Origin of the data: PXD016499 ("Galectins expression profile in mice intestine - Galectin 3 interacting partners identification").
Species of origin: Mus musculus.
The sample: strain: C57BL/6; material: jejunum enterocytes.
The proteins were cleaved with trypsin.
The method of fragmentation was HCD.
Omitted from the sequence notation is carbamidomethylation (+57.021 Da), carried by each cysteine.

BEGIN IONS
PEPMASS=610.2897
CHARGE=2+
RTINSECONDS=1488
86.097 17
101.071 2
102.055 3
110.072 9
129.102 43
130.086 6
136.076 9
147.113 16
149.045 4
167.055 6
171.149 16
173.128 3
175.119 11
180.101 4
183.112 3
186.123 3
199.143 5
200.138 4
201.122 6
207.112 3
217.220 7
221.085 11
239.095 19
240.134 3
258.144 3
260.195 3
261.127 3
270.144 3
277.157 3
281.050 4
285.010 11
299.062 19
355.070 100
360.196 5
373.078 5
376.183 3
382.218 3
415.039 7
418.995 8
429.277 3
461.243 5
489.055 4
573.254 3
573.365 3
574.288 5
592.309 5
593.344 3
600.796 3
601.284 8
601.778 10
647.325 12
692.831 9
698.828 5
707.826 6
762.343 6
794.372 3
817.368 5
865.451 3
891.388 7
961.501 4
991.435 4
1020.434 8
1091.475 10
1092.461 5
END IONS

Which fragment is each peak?
y1 175.119, y4 360.196, y5 461.243, y6 647.325, y7 762.343, y8 891.388, y9 1020.434, y10 1091.475, b2 200.138, b5 573.254, b2-NH3 183.112, parent-H2O 2+ 601.284, parent-NH3 2+ 601.778, Imm-E 102.055

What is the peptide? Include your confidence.
KAEEDWTGAGR
Match confidence: confident, 99%
Competing matches: none

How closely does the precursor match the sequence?
With a calculated m/z of 610.2887, the error comes to +1.6 ppm.

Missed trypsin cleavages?
Number missed: 1, directly after K1.